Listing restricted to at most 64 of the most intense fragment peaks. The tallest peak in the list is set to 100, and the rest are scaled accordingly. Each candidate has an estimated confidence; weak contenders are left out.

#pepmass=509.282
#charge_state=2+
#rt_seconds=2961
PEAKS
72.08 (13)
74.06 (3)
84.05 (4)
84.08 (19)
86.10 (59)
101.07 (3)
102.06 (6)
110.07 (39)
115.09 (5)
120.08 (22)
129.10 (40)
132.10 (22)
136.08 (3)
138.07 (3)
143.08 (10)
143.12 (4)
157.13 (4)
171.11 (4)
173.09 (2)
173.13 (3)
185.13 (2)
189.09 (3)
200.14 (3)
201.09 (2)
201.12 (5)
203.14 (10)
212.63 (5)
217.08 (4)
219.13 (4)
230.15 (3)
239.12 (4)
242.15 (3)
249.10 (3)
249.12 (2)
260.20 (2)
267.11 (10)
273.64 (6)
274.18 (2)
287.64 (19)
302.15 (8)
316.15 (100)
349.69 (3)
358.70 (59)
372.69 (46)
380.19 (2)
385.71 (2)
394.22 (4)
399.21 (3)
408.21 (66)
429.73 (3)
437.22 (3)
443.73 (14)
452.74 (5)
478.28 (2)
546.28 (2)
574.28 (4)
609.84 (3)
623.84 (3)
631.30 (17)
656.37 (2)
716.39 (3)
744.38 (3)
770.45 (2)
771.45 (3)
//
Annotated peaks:
84.05  imm(E-H2O)
86.10  imm(L/I)
102.06  imm(E)
110.07  imm(H)
115.09  int(AA-CO)
132.10  y1
143.08  int(AA)
143.12  int(IG-CO)
171.11  int(IG)
185.13  y2-H2O
203.14  y2
239.12  a2
242.15  int(GIA)
249.10  b2-H2O
267.11  b2
274.18  y3
287.64  b5^2
316.15  b6^2
372.69  b7^2
380.19  b3
399.21  b8-H2O^2
408.21  b8^2
437.22  b4
443.73  b9^2
546.28  a5
574.28  b5
631.30  b6
716.39  a7
744.38  b7
First choice: HEIGHGIAAI (confidence 99%)
Elemental formula: C45H72N14O13; Explained intensity: 65%; Bond coverage: 8 of 9; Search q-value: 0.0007; Measured neutral mass: 1016.549 Da

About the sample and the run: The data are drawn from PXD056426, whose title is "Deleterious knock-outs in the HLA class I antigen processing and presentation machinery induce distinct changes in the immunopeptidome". Sample organism: Homo sapiens. These peptides were analyzed without prior protease digestion. These are HCD spectra acquired on Q Exactive HF.